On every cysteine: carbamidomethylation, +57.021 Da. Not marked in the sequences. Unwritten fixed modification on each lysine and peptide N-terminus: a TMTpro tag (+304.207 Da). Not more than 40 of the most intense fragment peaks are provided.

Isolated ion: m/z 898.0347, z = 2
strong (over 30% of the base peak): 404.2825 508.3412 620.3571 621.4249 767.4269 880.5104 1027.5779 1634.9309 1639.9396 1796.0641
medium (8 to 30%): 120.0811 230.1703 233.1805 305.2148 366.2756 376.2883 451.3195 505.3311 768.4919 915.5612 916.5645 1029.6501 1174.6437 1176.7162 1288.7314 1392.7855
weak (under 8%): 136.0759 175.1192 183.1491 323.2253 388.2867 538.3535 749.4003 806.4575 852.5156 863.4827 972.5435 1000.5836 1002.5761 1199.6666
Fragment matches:
- y1 +K, 451.3195
- y2 +G, 508.3412
- y3 +L, 621.4249
- y4 +F, 768.4919
- y5 +F, 915.5612
- b1 +V, 404.2825
- b2 +T, 505.3311
- b3 +D, 620.3571
- b4 +F, 767.4269
- b5 +L, 880.5104
- b6 +F, 1027.5779
- b7 +F, 1174.6437
- a1, 376.2883
- a5, 852.5156
- immonium F, 120.0811
- intact tag, 305.2148
Peptide: VTDFLFFLGK
Certainty: 99%
Could also be: -
Mods: only the fixed ones
Chemical formula: C76[13C]14H137N13[15N]4O20
Precursor mass error: -1.6 ppm
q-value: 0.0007

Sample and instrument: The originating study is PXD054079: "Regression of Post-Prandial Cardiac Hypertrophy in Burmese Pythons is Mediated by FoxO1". Sample origin: Python bivittatus. Conditions of this sample: material: heart ventricle tissue; mixed: pooled feeding timepoints (TMT multiplex). For digestion, trypsin was used. Mass spectrometer: Q Exactive HF-X. The peak lists were processed by MaxQuant, which moves fragments of known charge to their 1+ m/z.